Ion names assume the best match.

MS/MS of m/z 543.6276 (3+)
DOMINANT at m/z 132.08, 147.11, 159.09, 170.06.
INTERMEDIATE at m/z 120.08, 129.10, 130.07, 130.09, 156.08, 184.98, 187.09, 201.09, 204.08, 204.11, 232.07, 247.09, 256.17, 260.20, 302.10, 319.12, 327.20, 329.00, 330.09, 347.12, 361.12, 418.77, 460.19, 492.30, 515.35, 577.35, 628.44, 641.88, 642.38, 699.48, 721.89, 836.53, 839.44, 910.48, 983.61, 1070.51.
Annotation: 120.08 Imm-F | 129.10 y(1)-H2O | 130.09 y(1)-NH3 | 147.11 y(1) | 159.09 Imm-W | 201.09 int(AE) | 204.08 int(C[Carbamidomethyl]A-CO) | 232.07 int(C[Carbamidomethyl]A) | 256.17 int(ALA) | 260.20 y(2) | 319.12 a(2) | 327.20 int(ALAA) | 347.12 b(2) | 361.12 int(C[Carbamidomethyl]AE) | 418.77 y(8)++ | 460.19 int(C[Carbamidomethyl]AEV) | 492.30 y(9)++ | 515.35 y(5) | 628.44 y(6) | 641.88 y(12)++ | 642.38 y(12)++ 13C | 699.48 y(7) | 721.89 y(13)++ | 836.53 y(8) | 983.61 y(9)
Putative peptide: WC[Carbamidomethyl]AEVFHALAALLK, 99%
Modified residues: carbamidomethylation on C2
Elemental formula: C77H117N19O18S
Calculated monoisotopic mass: 1627.8545 Da
Bond coverage: 9 of 13
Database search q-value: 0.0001
Measured neutral mass: 1627.861 Da
Stretches of unproven order: A3-V5, A10-L12

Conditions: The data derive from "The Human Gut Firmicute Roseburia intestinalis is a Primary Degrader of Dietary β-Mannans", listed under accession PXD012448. The sample derives from Roseburia intestinalis L1-82. Sample details: strain: L1-82; genome: PRJNA30005; medium: YCFA with 0.5% glucose; time: mid-exponential phase. The digesting enzyme was trypsin. Mass spectrometer Q Exactive, fragmentation HCD.